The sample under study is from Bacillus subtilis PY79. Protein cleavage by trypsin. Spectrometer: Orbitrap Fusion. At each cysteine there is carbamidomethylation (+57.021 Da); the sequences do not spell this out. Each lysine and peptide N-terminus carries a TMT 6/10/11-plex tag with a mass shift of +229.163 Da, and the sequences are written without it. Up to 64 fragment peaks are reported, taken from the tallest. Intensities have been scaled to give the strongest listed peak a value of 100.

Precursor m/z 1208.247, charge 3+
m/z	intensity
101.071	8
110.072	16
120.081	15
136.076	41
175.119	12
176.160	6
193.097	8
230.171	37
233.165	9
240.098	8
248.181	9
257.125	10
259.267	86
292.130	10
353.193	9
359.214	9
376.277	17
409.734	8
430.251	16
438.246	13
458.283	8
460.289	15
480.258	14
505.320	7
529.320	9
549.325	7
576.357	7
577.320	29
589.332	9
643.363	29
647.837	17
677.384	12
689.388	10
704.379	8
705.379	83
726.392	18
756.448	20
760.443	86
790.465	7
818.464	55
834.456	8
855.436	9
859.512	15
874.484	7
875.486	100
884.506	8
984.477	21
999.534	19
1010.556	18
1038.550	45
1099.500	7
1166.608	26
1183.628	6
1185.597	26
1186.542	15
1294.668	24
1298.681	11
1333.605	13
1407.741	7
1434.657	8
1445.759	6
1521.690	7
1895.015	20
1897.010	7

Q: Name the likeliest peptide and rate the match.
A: EAFQLGYQQIFITDAM(ox)STFSDEEHEATLR - 99%

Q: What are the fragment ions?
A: 101.071 (immonium Q), 110.072 (immonium H), 120.081 (immonium F), 136.076 (immonium Y), 175.119 (y1), 230.171 (intact tag), 257.125 (int(QQ)), 292.130 (int(YQ)), 359.214 (b1), 430.251 (b2), 460.289 (y4), 549.325 (a3), 577.320 (b3), 589.332 (y5), 677.384 (a4), 705.379 (b4), 726.392 (y6), 790.465 (a5), 818.464 (b5), 855.436 (y7), 875.486 (b6), 984.477 (y8), 1010.556 (a7), 1038.550 (b7), 1099.500 (y9), 1166.608 (b8), 1186.542 (y10), 1294.668 (b9), 1333.605 (y11), 1407.741 (b10), 1434.657 (y12), 1521.690 (y13)

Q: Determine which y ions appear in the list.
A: y1, y4, y5, y6, y7, y8, y9, y10, y11, y12 and y13.

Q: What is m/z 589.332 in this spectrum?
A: Peak at m/z 589.332, assigned y5: the last 5 residues (EATLR), charge 1+.

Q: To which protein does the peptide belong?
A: Uncharacterized isochorismatase family protein YwoC (ywoC, P94573), residues 141 to 169.

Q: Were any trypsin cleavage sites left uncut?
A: No missed sites.